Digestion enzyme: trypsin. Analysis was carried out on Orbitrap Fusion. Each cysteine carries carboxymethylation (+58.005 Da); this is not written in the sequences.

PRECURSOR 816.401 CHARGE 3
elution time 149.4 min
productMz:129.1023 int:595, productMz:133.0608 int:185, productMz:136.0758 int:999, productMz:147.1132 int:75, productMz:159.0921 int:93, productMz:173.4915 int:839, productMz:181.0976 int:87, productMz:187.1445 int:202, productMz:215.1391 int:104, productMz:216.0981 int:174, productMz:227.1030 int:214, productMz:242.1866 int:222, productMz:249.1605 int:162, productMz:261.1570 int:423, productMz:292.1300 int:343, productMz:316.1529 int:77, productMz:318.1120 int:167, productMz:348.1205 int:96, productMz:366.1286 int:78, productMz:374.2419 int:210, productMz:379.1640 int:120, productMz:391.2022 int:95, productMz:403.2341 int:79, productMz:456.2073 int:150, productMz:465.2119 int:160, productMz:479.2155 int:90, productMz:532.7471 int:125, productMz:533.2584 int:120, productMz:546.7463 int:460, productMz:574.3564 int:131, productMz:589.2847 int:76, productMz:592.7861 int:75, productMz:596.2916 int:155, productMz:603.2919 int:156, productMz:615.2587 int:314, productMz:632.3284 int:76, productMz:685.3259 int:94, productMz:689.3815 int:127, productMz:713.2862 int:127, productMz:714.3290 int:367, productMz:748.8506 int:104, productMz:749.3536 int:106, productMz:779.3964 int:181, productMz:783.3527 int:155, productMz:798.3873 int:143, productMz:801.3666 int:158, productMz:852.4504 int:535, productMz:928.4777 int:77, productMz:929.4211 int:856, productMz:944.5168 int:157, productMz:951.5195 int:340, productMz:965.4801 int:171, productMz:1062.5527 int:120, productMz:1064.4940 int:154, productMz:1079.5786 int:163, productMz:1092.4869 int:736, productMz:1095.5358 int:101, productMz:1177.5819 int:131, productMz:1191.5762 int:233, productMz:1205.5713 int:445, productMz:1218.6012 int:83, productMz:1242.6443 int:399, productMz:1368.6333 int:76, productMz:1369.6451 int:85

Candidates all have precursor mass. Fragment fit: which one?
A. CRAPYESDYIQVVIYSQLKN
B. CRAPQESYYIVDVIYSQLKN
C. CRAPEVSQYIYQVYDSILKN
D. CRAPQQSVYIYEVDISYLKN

Answer: C
The counts of b and y ions that match are 3 for A, 5 for B, 21 for C and 7 for D.

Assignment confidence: 0.99
Annotation: 136.0758 immonium Y, 929.4211 b8, 1092.4869 b9, 852.4504 y7, 546.7463 b9²⁺, 1205.5713 b10, 261.1570 y2, 1242.6443 y10, 714.3290 b6, 292.1300 internal-QY, 951.5195 y8, 615.2587 b5, 242.1866 internal-LK, 227.1030 internal-PE, 374.2419 y3, 133.0608 y1, 216.0981 internal-SQ, 1079.5786 y9, 465.2119 b8²⁺, 801.3666 b7, 603.2919 b10²⁺, 783.3527 b7-H2O, 1064.4940 a9, 456.2073 b8-H2O²⁺, 798.3873 b13²⁺, 574.3564 y5, 1177.5819 a10, 689.3815 y6, 1062.5527 y9-NH3, 379.1640 internal-SQY, 749.3536 b12²⁺ M+1, 748.8506 b12²⁺, 348.1205 internal-YDS-H2O, 391.2022 internal-YQV, 479.2155 internal-YDSI, 1369.6451 b11 M+1, 366.1286 internal-YDS, 316.1529 internal-EVS, 1368.6333 b11